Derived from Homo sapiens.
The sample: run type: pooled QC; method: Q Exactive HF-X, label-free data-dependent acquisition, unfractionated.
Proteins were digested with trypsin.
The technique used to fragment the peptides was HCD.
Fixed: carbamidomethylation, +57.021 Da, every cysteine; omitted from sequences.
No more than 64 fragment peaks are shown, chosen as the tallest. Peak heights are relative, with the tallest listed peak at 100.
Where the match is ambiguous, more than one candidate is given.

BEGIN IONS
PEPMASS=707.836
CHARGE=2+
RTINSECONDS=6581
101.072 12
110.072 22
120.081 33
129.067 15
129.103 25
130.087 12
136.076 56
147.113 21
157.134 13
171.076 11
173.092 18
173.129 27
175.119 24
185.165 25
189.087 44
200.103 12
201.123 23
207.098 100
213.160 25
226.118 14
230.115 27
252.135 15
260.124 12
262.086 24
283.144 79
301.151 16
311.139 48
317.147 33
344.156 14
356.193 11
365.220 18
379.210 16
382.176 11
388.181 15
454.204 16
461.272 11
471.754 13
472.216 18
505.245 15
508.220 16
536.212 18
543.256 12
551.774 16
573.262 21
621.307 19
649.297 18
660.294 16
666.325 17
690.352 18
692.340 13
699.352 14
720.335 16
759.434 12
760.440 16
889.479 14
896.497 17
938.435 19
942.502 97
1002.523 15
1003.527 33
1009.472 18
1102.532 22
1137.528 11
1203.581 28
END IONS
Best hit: YFAGNLASGGAAGATS, 90%
Elemental formula: C61H91N17O22; Intensity explained: 48%; Backbone bonds with an ion: 7 of 15; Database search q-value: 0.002; Neutral mass: 1413.657 Da
Assignments:
y2+	207.098
b2+	311.139
b3+	382.176
b6+	666.325
b10+	938.435
b11+	1009.472
b13+	1137.528
y2-H2O+	189.087
y3-H2O+	260.124
y4-H2O+	317.147
y5-H2O+	388.181
y8-H2O+	573.262
y9-H2O+	660.294
b5-NH3+	536.212
b6-NH3+	649.297
b7-NH3+	720.335
a2+	283.144
int. AG-CO	101.072
int. AG	129.067
int. AT	173.092
int. GAA	200.103
int. GAT	230.115
int. AGAT	301.151
int. AGNL	356.193
imm. F	120.081
imm. Y	136.076